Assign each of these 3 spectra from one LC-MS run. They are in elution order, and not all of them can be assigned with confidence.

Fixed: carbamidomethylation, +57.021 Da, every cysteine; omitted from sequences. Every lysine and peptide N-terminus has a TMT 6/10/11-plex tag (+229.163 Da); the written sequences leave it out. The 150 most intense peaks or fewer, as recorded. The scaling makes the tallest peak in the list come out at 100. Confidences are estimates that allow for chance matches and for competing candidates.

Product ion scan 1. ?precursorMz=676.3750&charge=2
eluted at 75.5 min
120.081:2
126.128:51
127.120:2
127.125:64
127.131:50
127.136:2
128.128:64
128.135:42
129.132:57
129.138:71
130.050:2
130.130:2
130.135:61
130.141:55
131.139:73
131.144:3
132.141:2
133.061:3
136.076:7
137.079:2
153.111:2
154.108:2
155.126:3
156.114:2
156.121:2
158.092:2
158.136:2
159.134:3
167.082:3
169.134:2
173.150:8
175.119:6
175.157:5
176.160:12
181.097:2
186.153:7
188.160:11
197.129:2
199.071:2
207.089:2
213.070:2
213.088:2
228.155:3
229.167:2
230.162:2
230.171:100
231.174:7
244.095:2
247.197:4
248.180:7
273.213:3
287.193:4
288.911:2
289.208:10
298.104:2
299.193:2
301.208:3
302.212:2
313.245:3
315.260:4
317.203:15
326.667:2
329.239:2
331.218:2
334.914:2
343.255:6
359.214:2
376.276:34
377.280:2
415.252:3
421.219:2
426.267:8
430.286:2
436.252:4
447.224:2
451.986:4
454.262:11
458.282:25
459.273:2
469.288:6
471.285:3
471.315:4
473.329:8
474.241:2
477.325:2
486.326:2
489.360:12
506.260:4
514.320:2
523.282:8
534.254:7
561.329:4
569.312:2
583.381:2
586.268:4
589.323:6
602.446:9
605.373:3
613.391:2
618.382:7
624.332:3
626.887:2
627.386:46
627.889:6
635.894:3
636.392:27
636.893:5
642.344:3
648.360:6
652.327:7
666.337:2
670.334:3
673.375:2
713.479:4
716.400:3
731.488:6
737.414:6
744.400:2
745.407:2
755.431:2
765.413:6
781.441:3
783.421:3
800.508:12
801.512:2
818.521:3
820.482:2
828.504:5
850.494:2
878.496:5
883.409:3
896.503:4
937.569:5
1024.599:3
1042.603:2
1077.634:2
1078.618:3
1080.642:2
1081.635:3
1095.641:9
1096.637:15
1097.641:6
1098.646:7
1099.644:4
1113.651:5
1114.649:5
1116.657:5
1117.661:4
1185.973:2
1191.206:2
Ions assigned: y1 at 376.276 | y2 at 489.360 | y3 at 602.446 | y4 at 731.488 | b1 at 317.203 | b2 at 454.262 | y4-H2O at 713.479 | y5-H3PO4 at 800.508 | y6-H3PO4 at 937.569 | y6-H3PO4++ at 469.288 | b2-H2O at 436.252 | b3-H3PO4 at 523.282 | b4-H3PO4 at 652.327 | b4-H3PO4++ at 326.667 | b5-H3PO4 at 765.413 | b6-H3PO4 at 878.496 | a1 at 289.208 | a2 at 426.267 | prec-H3PO4++ at 627.386 | cleaved tag at 230.171 | reporter at 126.128 | reporter at 127.120 | reporter at 127.125 | reporter at 127.131 | reporter at 127.136 | reporter at 128.128 | reporter at 128.135 | reporter at 129.132 | reporter at 129.138 | reporter at 130.130 | reporter at 130.135 | reporter at 130.141 | reporter at 131.139 | reporter at 131.144 | reporter isotope at 132.141 | cleaved tag isotope at 231.174 | y1 isotope at 377.280 | prec-H3PO4++ isotope at 627.889 | y5-H3PO4 isotope at 801.512
Suggested sequence: SHS[+79.9663]ELLK
ID confidence: 99%
Modifications: phosphorylation on S3 | Theoretical neutral mass: 1350.7314 Da | Error: +3.0 ppm | Bonds covered: 6 of 6 | From protein: Voltage-dependent calcium channel gamma-3 subunit (Cacng3, Q9JJV5)

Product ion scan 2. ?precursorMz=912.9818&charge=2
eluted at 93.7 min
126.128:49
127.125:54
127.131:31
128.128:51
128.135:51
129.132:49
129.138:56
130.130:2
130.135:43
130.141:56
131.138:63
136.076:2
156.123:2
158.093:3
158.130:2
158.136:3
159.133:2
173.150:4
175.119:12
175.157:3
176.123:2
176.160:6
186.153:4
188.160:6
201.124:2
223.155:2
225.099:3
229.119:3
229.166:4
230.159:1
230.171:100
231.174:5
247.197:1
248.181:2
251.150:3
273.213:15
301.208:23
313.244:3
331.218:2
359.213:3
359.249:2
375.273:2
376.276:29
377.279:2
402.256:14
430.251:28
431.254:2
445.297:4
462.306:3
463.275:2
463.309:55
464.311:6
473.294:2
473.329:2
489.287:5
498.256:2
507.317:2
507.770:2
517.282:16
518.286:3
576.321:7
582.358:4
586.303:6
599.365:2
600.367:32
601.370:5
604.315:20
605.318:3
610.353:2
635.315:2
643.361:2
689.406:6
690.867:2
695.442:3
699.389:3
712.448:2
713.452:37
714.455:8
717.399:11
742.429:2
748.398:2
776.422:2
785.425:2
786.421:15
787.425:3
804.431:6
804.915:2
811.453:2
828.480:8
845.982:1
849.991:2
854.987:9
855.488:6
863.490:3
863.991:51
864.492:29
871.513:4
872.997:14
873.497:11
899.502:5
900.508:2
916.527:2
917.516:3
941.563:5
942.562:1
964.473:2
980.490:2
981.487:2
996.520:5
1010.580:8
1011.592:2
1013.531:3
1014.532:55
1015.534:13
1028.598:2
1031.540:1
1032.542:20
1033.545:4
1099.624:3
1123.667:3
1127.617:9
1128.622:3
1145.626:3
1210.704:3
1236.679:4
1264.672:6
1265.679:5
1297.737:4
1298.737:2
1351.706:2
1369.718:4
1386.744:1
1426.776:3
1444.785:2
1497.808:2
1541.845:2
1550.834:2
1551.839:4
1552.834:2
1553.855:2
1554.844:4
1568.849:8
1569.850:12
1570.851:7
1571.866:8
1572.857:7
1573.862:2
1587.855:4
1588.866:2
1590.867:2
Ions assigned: y1 at 376.276 | y2 at 463.309 | y3 at 600.367 | y4 at 713.452 | y5 at 828.480 | y6 at 941.563 | b1 at 301.208 | b2 at 430.251 | b3 at 517.282 | b4 at 604.315 | b5 at 717.399 | y1-NH3 at 359.249 | y2-H2O at 445.297 | y3-H2O at 582.358 | y4-H2O at 695.442 | y5-NH3 at 811.453 | y7-H3PO4 at 1010.580 | y8-H3PO4 at 1123.667 | y9-H3PO4 at 1210.704 | y10-H3PO4 at 1297.737 | y11-H3PO4 at 1426.776 | b4-H2O at 586.303 | b5-H2O at 699.389 | b6-H3PO4 at 786.421 | b7-H3PO4 at 899.502 | b8-H3PO4 at 1014.532 | b9-H3PO4 at 1127.617 | b10-H3PO4 at 1264.672 | b11-H3PO4 at 1351.706 | a1 at 273.213 | a2 at 402.256 | a3 at 489.287 | a4 at 576.321 | a5 at 689.406 | prec-H3PO4++ at 863.991 | internal-SL at 201.124 | internal-IH-CO at 223.155 | internal-HS at 225.099 | internal-LD at 229.119 | internal-IH at 251.150 | cleaved tag at 230.171 | reporter at 126.128 | reporter at 127.125 | reporter at 127.131 | reporter at 128.128 | reporter at 128.135 | reporter at 129.132 | reporter at 129.138 | reporter at 130.130 | reporter at 130.135 | reporter at 130.141 | reporter at 131.138 | cleaved tag isotope at 231.174 | y1 isotope at 377.279 | b2 isotope at 431.254 | y2 isotope at 464.311 | b3 isotope at 518.286 | y3 isotope at 601.370 | b4 isotope at 605.318 | y4 isotope at 714.455 | b6-H3PO4 isotope at 787.425 | prec-H3PO4++ isotope at 864.492 | b7-H3PO4 isotope at 900.508 | y6 isotope at 942.562 | y7-H3PO4 isotope at 1011.592 | b8-H3PO4 isotope at 1015.534 | b9-H3PO4 isotope at 1128.622 | b10-H3PO4 isotope at 1265.679 | y10-H3PO4 isotope at 1298.737
Suggested sequence: AESSLS[+79.9663]LDIHSK
ID confidence: 99%
Modifications: phosphorylation on S6 | Theoretical neutral mass: 1823.9436 Da | Error: +3.0 ppm | Bonds covered: 11 of 11 | From protein: Signal-induced proliferation-associated 1-like protein 1 (Sipa1l1, Q8C0T5)

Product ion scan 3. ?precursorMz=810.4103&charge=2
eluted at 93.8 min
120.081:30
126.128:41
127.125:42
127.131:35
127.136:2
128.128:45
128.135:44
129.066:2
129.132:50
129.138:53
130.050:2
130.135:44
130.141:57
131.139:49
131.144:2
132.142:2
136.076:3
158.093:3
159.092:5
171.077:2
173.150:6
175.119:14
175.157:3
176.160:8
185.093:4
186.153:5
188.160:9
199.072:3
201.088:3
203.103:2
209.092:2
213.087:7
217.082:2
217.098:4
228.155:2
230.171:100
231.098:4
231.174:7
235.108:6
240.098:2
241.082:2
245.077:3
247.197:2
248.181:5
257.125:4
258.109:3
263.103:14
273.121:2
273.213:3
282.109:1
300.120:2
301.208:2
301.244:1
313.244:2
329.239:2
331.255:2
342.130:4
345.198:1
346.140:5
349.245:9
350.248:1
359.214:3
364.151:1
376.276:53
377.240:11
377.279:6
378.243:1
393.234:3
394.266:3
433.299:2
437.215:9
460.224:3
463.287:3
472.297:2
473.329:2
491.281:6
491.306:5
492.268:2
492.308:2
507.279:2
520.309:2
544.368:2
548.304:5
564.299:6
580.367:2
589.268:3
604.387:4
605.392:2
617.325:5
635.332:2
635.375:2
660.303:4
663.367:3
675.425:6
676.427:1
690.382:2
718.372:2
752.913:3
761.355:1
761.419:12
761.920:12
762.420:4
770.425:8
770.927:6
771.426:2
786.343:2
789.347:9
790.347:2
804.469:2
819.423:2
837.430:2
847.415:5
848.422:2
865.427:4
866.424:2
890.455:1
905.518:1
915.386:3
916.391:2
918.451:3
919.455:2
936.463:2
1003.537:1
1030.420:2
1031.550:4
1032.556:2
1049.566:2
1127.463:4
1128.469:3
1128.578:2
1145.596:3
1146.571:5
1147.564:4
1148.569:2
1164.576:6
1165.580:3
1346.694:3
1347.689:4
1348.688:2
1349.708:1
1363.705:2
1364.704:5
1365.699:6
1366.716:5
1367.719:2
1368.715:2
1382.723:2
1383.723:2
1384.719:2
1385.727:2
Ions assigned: y1 at 376.276 | y2 at 491.306 | y3 at 604.387 | y4 at 675.425 | y5 at 804.469 | b1 at 377.240 | b2 at 491.281 | b3 at 548.304 | b4 at 635.332 | y9-H3PO4 at 1145.596 | b4-H2O at 617.325 | b5-H3PO4 at 718.372 | b6-H3PO4 at 847.415 | b7-H3PO4 at 918.451 | b9-H3PO4 at 1146.571 | a1 at 349.245 | a2 at 463.287 | a3 at 520.309 | prec-H3PO4++ at 761.419 | immonium F at 120.081 | cleaved tag at 230.171 | reporter at 126.128 | reporter at 127.125 | reporter at 127.131 | reporter at 127.136 | reporter at 128.128 | reporter at 128.135 | reporter at 129.132 | reporter at 129.138 | reporter at 130.135 | reporter at 130.141 | reporter at 131.139 | reporter at 131.144 | reporter isotope at 132.142 | cleaved tag isotope at 231.174 | a1 isotope at 350.248 | y1 isotope at 377.279 | b1 isotope at 378.243 | y2 isotope at 492.308 | y3 isotope at 605.392 | y4 isotope at 676.427 | prec-H3PO4++ isotope at 761.920 | prec-H3PO4++ 2nd isotope at 762.420 | b6-H3PO4 isotope at 848.422 | b7-H3PO4 isotope at 919.455
Suggested sequence: FNGST[+79.9663]EALDK
ID confidence: 65%
Competing matches: FNGS[+79.9663]TEALDK (30%)
These differ only in where the modification sits.
From protein: Neurabin-2 (Ppp1r9b, Q6R891)

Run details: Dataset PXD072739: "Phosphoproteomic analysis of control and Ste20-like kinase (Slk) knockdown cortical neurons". The biological material was derived from Mus musculus. Proteins were cut into peptides with trypsin. Which instrument and fragmentation? Q Exactive and HCD.